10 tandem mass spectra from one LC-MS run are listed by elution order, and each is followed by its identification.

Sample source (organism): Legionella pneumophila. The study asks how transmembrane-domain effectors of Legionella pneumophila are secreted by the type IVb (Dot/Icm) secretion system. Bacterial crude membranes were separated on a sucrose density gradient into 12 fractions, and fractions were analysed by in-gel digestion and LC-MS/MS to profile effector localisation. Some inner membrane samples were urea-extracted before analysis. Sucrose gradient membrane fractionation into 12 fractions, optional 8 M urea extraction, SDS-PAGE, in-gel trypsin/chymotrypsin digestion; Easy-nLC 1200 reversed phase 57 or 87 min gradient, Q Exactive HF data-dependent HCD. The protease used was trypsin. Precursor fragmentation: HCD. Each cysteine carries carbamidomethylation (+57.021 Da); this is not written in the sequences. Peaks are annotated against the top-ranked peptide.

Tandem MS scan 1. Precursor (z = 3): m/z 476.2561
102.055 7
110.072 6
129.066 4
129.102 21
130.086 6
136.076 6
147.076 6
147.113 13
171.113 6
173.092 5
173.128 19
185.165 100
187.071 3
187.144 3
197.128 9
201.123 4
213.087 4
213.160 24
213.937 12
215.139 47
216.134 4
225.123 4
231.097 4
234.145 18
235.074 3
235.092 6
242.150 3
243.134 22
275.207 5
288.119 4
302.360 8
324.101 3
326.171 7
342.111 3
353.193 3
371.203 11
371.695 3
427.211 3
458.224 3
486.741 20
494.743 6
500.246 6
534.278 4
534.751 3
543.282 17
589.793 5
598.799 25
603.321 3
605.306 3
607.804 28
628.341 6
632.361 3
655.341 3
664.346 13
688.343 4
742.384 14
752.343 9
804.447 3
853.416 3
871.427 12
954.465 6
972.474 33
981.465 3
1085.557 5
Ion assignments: 147.113: y(1) | 234.145: y(2) | 371.203: y(3) | 500.246: y(4) | 628.341: y(5) | 742.384: y(6) | 371.695: y(6)++ | 871.427: y(7) | 972.474: y(8) | 486.741: y(8)++ | 1085.557: y(9) | 543.282: y(9)++ | 607.804: y(10)++ | 664.346: y(11)++ | 213.160: b(2) | 129.102: y(1)-H2O | 130.086: y(1)-NH3 | 216.134: y(2)-H2O | 353.193: y(3)-H2O | 853.416: y(7)-H2O | 427.211: y(7)-H2O++ | 954.465: y(8)-H2O | 534.278: y(9)-H2O++ | 598.799: y(10)-H2O++ | 655.341: y(11)-H2O++ | 185.165: a(2) | 187.144: internal IT-CO | 197.128: internal IT-H2O | 213.087: internal TE-H2O | 215.139: internal IT | 225.123: internal IE-H2O | 231.097: internal TE | 243.134: internal IE | 458.224: internal ITEN | 102.055: imm E | 110.072: imm H
Peptide candidates: {"VIEITENKEHSK": "almost certain, 99%"}
Molecular formula: C61H103N17O22
Intensity explained: 78%

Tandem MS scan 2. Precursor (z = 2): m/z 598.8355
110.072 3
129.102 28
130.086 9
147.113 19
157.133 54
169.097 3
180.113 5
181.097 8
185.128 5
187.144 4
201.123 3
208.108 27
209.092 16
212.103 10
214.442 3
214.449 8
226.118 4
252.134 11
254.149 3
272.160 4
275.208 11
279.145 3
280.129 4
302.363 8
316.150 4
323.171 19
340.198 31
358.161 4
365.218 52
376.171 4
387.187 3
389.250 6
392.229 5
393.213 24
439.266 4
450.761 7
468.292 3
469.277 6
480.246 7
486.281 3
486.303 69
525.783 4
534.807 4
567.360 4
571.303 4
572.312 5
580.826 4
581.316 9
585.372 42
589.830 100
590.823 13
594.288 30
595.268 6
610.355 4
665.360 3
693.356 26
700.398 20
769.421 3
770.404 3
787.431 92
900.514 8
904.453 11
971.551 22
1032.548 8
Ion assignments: 147.113: y(1) | 275.208: y(2) | 389.250: y(3) | 486.303: y(4) | 585.372: y(5) | 700.398: y(6) | 787.431: y(7) | 900.514: y(8) | 450.761: y(8)++ | 971.551: y(9) | 486.281: y(9)++ | 534.807: y(10)++ | 226.118: b(2) | 525.783: b(10)++ | 129.102: y(1)-H2O | 130.086: y(1)-NH3 | 468.292: y(4)-H2O | 469.277: y(4)-NH3 | 769.421: y(7)-H2O | 770.404: y(7)-NH3 | 208.108: b(2)-H2O | 209.092: b(2)-NH3 | 279.145: b(3)-H2O | 280.129: b(3)-NH3 | 392.229: b(4)-H2O | 393.213: b(4)-NH3 | 480.246: b(5)-NH3 | 594.288: b(6)-H2O | 595.268: b(6)-NH3 | 693.356: b(7)-H2O | 904.453: b(9)-H2O | 1032.548: b(10)-H2O | 589.830: prec-H2O++ | 157.133: internal AI-CO | 169.097: internal PA | 185.128: internal AI | 201.123: internal IS | 212.103: internal PN | 254.149: internal AIS-H2O | 272.160: internal AIS | 316.150: internal ISD | 340.198: internal PNK | 387.187: internal AISD | 439.266: internal VPNK
Peptide candidates: {"QPAISDVPNKK": "almost certain, 99%"}
Molecular formula: C52H89N15O17
Intensity explained: 81%

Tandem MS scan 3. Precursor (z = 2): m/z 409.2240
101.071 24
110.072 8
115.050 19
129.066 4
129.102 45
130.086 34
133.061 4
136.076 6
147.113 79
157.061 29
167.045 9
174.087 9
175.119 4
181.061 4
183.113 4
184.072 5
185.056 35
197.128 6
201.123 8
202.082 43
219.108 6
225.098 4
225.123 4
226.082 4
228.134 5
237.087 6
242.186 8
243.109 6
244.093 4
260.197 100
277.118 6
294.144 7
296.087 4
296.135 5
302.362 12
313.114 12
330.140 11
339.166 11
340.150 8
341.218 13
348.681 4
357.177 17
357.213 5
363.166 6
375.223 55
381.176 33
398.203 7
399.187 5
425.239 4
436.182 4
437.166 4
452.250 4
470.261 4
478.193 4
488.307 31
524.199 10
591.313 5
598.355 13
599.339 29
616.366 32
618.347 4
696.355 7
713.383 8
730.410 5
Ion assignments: 147.113: y(1) | 260.197: y(2) | 375.223: y(3) | 488.307: y(4) | 616.366: y(5) | 730.410: y(6) | 202.082: b(2) | 330.140: b(3) | 129.102: y(1)-H2O | 130.086: y(1)-NH3 | 242.186: y(2)-H2O | 357.213: y(3)-H2O | 598.355: y(5)-H2O | 599.339: y(5)-NH3 | 713.383: y(6)-NH3 | 184.072: b(2)-H2O | 185.056: b(2)-NH3 | 313.114: b(3)-NH3 | 174.087: a(2) | 243.109: internal NQ | 357.177: internal QID | 470.261: internal QIDI | 101.071: imm Q
Peptide candidates: {"SNQIDIK": "almost certain, 99%"}
Molecular formula: C34H60N10O13
Intensity explained: 66%

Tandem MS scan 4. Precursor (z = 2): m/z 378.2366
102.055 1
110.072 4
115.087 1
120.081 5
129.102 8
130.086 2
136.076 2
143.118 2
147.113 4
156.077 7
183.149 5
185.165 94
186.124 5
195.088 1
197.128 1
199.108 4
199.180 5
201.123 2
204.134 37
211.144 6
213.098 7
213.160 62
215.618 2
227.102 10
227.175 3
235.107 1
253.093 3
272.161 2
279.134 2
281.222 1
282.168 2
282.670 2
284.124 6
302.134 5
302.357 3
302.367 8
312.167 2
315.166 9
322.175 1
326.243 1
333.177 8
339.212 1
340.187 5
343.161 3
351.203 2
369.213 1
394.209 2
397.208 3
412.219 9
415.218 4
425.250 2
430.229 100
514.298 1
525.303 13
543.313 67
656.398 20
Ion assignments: 147.113: y(1) | 204.134: y(2) | 333.177: y(3) | 430.229: y(4) | 215.618: y(4)++ | 543.313: y(5) | 272.161: y(5)++ | 656.398: y(6) | 213.160: b(2) | 326.243: b(3) | 129.102: y(1)-H2O | 130.086: y(1)-NH3 | 186.124: y(2)-H2O | 315.166: y(3)-H2O | 412.219: y(4)-H2O | 525.303: y(5)-H2O | 185.165: a(2) | 183.149: internal LP-CO | 199.108: internal PE-CO | 199.180: internal LL-CO | 211.144: internal LP | 227.102: internal PE | 227.175: internal LL | 284.124: internal PEG | 322.175: internal LPE-H2O | 340.187: internal LPE | 397.208: internal LPEG | 102.055: imm E
Peptide candidates: {"VLLPEGK": "almost certain, 99%"}
Molecular formula: C35H62N8O10
Intensity explained: 86%
Protein match: Protein tyrosine phosphatase (lpg0815, Q5ZXB7)

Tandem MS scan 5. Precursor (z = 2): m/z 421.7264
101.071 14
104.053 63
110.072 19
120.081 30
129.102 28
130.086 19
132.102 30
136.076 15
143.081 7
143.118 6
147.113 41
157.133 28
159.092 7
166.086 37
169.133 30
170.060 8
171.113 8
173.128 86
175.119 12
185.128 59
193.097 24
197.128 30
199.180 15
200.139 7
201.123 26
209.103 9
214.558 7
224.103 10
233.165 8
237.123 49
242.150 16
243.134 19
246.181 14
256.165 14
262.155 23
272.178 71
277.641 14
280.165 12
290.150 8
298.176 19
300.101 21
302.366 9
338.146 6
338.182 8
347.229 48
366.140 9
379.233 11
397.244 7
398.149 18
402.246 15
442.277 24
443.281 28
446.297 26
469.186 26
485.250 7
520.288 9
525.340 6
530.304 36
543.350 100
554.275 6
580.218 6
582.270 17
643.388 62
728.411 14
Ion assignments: 147.113: y(1) | 246.181: y(2) | 347.229: y(3) | 446.297: y(4) | 543.350: y(5) | 272.178: y(5)++ | 300.101: b(3) | 129.102: y(1)-H2O | 130.086: y(1)-NH3 | 525.340: y(5)-H2O | 280.165: internal PVT-H2O | 298.176: internal PVT | 397.244: internal PVTV | 101.071: imm Q | 104.053: imm M
Peptide candidates: {"[Gln->pyro-Glu]-QGMPVTVK": "almost certain, 99%"}
Molecular formula: C37H63N9O11S
Intensity explained: 33%

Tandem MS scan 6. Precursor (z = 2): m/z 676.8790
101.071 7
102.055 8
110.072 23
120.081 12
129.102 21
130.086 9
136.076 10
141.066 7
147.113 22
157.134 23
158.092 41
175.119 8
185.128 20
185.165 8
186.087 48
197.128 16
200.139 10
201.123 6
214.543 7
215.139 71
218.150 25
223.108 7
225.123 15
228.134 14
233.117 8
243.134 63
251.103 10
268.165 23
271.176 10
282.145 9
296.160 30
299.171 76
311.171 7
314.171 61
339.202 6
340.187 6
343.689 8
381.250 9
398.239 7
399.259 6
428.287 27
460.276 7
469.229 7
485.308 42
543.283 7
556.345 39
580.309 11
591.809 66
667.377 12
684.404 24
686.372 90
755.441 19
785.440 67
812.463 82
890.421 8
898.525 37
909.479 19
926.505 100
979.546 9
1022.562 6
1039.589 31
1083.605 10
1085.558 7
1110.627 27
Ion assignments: 147.113: y(1) | 218.150: y(2) | 428.287: y(4) | 485.308: y(5) | 556.345: y(6) | 684.404: y(7) | 755.441: y(8) | 812.463: y(9) | 926.505: y(10) | 1039.589: y(11) | 1110.627: y(12) | 243.134: b(2) | 314.171: b(3) | 129.102: y(1)-H2O | 130.086: y(1)-NH3 | 200.139: y(2)-H2O | 201.123: y(2)-NH3 | 667.377: y(7)-NH3 | 909.479: y(10)-NH3 | 1022.562: y(11)-NH3 | 225.123: b(2)-H2O | 296.160: b(3)-H2O | 580.309: b(6)-H2O | 102.055: a(1) | 215.139: a(2) | 157.134: internal LA-CO | 185.128: internal LA | 228.134: internal LN | 268.165: internal GPL | 299.171: internal ALN | 339.202: internal AGPL | 101.071: imm Q
Peptide candidates: {"ELALNGAQAGPLAK": "almost certain, 99%"}
Molecular formula: C59H101N17O19
Intensity explained: 62%

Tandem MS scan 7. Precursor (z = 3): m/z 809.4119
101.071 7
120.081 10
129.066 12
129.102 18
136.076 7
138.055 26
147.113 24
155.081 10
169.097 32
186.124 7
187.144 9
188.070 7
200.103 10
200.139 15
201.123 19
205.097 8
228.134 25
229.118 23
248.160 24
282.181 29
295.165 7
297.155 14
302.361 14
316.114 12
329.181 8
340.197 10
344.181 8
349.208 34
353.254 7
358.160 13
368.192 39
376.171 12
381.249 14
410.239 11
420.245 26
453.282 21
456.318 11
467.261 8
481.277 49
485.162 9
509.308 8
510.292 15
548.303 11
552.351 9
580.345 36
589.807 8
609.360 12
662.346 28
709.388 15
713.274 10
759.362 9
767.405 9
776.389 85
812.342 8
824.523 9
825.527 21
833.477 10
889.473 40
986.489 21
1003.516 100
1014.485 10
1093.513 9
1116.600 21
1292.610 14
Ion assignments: 147.113: y(1) | 248.160: y(2) | 349.208: y(3) | 420.245: y(4) | 548.303: y(5) | 662.346: y(6) | 776.389: y(7) | 889.473: y(8) | 1003.516: y(9) | 1116.600: y(10) | 129.066: b(2) | 200.103: b(3) | 297.155: b(4) | 368.192: b(5) | 481.277: b(6) | 580.345: b(7) | 709.388: b(8) | 129.102: y(1)-H2O | 759.362: y(7)-NH3 | 986.489: y(9)-NH3 | 1292.610: b(15)-H2O | 101.071: a(2) | 340.197: a(5) | 453.282: a(6) | 552.351: a(7) | 169.097: internal AP | 200.139: internal IN-CO | 201.123: internal VE-CO | 228.134: internal IN | 229.118: internal VE | 282.181: internal PAI | 329.181: internal TIN | 381.249: internal PAIV | 510.292: internal PAIVE | 609.360: internal PAIVEV
Peptide candidates: {"AGAPAIVEVDDGGGTINLNNQATTK": "almost certain, 99%"}
Molecular formula: C101H168N30O39
Intensity explained: 74%
Protein match: D-alanyl-D-alanine carboxypeptidase (dacB, A0A128MI71)

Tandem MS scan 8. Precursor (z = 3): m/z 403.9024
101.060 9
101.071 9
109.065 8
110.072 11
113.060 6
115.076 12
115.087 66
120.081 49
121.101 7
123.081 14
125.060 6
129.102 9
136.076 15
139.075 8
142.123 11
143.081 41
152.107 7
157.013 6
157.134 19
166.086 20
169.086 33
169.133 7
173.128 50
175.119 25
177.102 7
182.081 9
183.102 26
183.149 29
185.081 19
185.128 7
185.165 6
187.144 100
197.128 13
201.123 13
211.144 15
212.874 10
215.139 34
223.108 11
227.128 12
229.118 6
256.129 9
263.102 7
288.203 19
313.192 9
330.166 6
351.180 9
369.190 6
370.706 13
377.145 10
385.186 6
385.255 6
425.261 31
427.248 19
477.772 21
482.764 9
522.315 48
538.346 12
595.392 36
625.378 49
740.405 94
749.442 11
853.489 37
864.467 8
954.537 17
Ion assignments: 175.119: y(1) | 288.203: y(2) | 425.261: y(3) | 538.346: y(4) | 625.378: y(5) | 313.192: y(5)++ | 740.405: y(6) | 370.706: y(6)++ | 853.489: y(7) | 427.248: y(7)++ | 954.537: y(8) | 477.772: y(8)++ | 143.081: b(2) | 115.087: a(2) | 330.166: internal TLD | 110.072: imm H
Peptide candidates: {"AALTLDSLHLR": "almost certain, 99%"}
Molecular formula: C53H92N16O16
Intensity explained: 37%

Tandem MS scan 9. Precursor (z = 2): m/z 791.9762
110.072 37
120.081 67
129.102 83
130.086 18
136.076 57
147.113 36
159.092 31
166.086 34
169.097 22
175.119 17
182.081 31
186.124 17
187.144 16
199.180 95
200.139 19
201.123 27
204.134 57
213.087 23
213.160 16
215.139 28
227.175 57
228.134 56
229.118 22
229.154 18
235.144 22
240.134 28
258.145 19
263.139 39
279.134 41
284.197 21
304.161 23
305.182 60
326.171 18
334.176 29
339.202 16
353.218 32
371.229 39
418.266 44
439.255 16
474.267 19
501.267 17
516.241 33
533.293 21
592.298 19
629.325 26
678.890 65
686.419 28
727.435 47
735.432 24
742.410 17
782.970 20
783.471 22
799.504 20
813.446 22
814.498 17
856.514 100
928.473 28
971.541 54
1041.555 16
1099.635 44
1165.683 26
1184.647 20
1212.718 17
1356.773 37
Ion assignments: 147.113: y(1) | 204.134: y(2) | 305.182: y(3) | 418.266: y(4) | 533.293: y(5) | 856.514: y(8) | 971.541: y(9) | 1099.635: y(10) | 1212.718: y(11) | 1356.773: y(13) | 678.890: y(13)++ | 735.432: y(14)++ | 227.175: b(2) | 284.197: b(3) | 371.229: b(4) | 727.435: b(7) | 1165.683: b(11) | 129.102: y(1)-H2O | 130.086: y(1)-NH3 | 186.124: y(2)-H2O | 353.218: b(4)-H2O | 199.180: a(2) | 782.970: prec-H2O++ | 187.144: internal LT-CO | 201.123: internal SL | 213.087: internal DP | 215.139: internal LT | 229.118: internal LD | 240.134: internal IGS-H2O | 258.145: internal IGS | 326.171: internal DPL | 439.255: internal DPLL | 783.471: prec-H2O++ 13C
Peptide candidates: {"LIGSLKDPLLDLTGK": "almost certain, 99%"}
Molecular formula: C72H127N17O22
Intensity explained: 59%

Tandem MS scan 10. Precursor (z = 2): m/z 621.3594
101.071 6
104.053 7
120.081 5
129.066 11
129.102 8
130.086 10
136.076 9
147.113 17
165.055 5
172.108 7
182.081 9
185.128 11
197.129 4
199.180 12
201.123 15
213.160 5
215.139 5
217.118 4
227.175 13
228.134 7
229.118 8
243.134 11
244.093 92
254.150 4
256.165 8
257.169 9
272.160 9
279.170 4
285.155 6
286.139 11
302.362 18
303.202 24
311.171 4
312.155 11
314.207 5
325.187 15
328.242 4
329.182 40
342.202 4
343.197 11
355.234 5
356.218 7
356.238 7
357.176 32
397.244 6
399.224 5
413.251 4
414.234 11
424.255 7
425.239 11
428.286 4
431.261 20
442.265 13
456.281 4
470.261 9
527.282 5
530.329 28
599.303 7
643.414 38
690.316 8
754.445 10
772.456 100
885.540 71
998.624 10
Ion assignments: 147.113: y(1) | 303.202: y(3) | 431.261: y(4) | 530.329: y(5) | 643.414: y(6) | 772.456: y(7) | 885.540: y(8) | 998.624: y(9) | 129.066: b(2) | 244.093: b(3) | 357.176: b(4) | 470.261: b(5) | 599.303: b(6) | 129.102: y(1)-H2O | 130.086: y(1)-NH3 | 413.251: y(4)-H2O | 414.234: y(4)-NH3 | 754.445: y(7)-H2O | 101.071: a(2) | 329.182: a(4) | 442.265: a(5) | 199.180: internal LL-CO | 201.123: internal DL-CO | 213.160: internal IV | 215.139: internal LE-CO | 227.175: internal LL | 228.134: internal VQ | 229.118: internal DL | 243.134: internal LE | 285.155: internal VQG | 286.139: internal GDL | 342.202: internal DLL | 356.218: internal LLE | 399.224: internal GDLL
Peptide candidates: {"AGDLLEIVQGVK": "almost certain, 99%"}
Molecular formula: C55H96N14O18
Intensity explained: 75%